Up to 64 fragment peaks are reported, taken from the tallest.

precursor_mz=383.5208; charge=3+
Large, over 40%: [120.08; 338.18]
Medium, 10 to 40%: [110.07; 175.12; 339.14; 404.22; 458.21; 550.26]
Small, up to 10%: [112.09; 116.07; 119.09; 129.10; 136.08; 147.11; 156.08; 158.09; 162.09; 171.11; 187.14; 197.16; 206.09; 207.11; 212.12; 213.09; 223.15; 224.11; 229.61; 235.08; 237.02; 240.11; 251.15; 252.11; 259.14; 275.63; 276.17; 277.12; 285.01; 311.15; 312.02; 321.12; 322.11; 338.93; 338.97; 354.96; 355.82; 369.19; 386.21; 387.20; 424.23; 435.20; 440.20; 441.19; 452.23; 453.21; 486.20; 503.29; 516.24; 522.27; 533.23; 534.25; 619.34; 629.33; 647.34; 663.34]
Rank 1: FSNHIPDYR
Estimated confidence: secure, 99%
Alternative assignments: none found
Modified residues: none
Elemental formula: C52H73N15O15
Share of listed intensity explained: 66%
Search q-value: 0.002
Cleavage: one end was not made by the enzyme
Order not fixed by the main ion series: F1-H4
Peak identities: 110.07 H immonium; 112.09 R-17 immonium; 120.08 F immonium; 136.08 Y immonium; 158.09 y(1)-17; 175.12 y(1); 207.11 a(2); 213.09 internal PD; 223.15 internal HI-28; 224.11 internal NH-28; 251.15 internal HI; 252.11 internal NH; 275.63 y(4)^2; 338.18 y(2); 339.14 internal SNH; 435.20 y(3)-18; 452.23 internal SNHI; 453.21 y(3); 533.23 y(4)-17; 550.26 y(4); 663.34 y(5)

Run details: Proteins were subjected to digestion with trypsin. Instrument = Q Exactive; fragmentation = HCD.